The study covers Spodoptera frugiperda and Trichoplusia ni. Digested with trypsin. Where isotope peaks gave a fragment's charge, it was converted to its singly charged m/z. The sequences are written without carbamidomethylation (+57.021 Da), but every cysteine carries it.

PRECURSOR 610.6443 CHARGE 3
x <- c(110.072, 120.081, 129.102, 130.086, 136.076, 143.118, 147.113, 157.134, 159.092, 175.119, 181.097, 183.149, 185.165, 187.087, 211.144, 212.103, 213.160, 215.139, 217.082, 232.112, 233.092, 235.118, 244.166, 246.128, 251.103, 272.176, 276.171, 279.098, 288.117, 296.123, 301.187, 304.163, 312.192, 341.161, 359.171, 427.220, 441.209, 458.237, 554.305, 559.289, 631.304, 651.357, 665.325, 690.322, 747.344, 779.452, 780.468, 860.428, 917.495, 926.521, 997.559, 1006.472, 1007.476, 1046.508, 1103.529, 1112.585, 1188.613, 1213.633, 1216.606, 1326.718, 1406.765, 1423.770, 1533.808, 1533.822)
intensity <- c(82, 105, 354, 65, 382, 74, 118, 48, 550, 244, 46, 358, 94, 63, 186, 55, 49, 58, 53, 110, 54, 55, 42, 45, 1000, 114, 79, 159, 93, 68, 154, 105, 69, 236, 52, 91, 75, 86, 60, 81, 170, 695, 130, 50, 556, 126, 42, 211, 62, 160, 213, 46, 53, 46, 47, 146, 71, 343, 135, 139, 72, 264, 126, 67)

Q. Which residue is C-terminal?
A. Residue: arginine (R).

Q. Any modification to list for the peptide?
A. No reportable modification.

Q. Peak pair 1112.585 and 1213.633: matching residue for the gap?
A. Taking the difference yields 101.048, in agreement with threonine (T), residue mass 101.048.

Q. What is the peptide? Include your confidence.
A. DYQPLTDAFKPHIER
Certainty: high, 99%
Next best: -

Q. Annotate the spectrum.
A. y1 at 175.12, y2 at 304.16, y4 at 554.31, y5 at 651.36, y6 at 779.45, y7 at 926.52, y8 at 997.56, y9 at 1112.59, y10 at 1213.63, y11 at 1326.72, y12 at 1423.77, b2 at 279.10, y13-H2O at 1533.82, a2 at 251.10, internal PL-CO at 183.15, internal PL at 211.14, internal LT at 215.14, internal TD at 217.08, internal PH at 235.12, internal FK at 276.17, internal TDA at 288.12, internal PLT at 312.19, internal PLTD at 427.22, Imm-H at 110.07, Imm-F at 120.08, Imm-Y at 136.08

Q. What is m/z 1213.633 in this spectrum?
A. m/z 1213.633 is y10: the last 10 residues (TDAFKPHIER), charge 1+.

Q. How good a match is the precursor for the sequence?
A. Theoretical m/z 610.6442; mass error +0.1 ppm.